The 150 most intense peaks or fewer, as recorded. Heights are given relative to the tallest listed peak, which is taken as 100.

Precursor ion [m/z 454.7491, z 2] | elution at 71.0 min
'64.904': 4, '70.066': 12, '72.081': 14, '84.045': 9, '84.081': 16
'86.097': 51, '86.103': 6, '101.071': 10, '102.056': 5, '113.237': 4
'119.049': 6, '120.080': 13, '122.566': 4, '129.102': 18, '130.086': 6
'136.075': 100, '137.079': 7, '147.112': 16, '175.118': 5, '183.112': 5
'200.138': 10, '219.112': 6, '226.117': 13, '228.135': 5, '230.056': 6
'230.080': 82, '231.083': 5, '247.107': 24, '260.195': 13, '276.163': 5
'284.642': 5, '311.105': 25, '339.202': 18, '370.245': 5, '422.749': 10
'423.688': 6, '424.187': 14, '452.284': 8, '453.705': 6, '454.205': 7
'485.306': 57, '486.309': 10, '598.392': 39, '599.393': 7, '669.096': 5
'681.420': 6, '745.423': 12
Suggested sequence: YM(ox)LPQLK, 0.99
Mods: oxidation on M2 | Formula: C42H69N9O11S | Monoisotopic mass: 907.4837 Da | Explained intensity: 69% | Backbone bonds with an ion: 5 of 6 | From protein: PTS system lichenan-specific transporter subunit IIB (BATR1942_17250, A0ABN3ZEJ8) | Taxon: Bacillus atrophaeus | Measured neutral mass: 907.484 Da | Residues the ladder does not order: P4-Q5
Marked peaks:
| m/z | ion |
|---|---|
| 70.066 | immonium P |
| 84.045 | immonium Q-NH3 |
| 84.081 | immonium K-NH3 |
| 86.097 | immonium L/I |
| 101.071 | immonium Q |
| 129.102 | y1-H2O |
| 130.086 | y1-NH3 |
| 136.075 | immonium Y |
| 137.079 | immonium Y 13C |
| 147.112 | y1 |
| 226.117 | internal PQ |
| 247.107 | b2-CH4SO |
| 260.195 | y2 |
| 311.105 | b2 |
| 339.202 | internal LPQ |
| 370.245 | y3-H2O |
| 422.749 | precursor-CH4SO^2+ |
| 424.187 | b3 |
| 452.284 | internal LPQL |
| 485.306 | y4 |
| 486.309 | y4 13C |
| 598.392 | y5 |
| 599.393 | y5 13C |
| 745.423 | y6 |

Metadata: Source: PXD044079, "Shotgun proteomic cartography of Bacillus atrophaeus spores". Origin (species): Bacillus atrophaeus ATCC 9372. The sample: strain: ATCC 9372; material: spores; extract: SDS-PAGE single band, trypsin digest. Peptides were produced with trypsin as the protease. The experiment used Q Exactive HF as its mass spectrometer.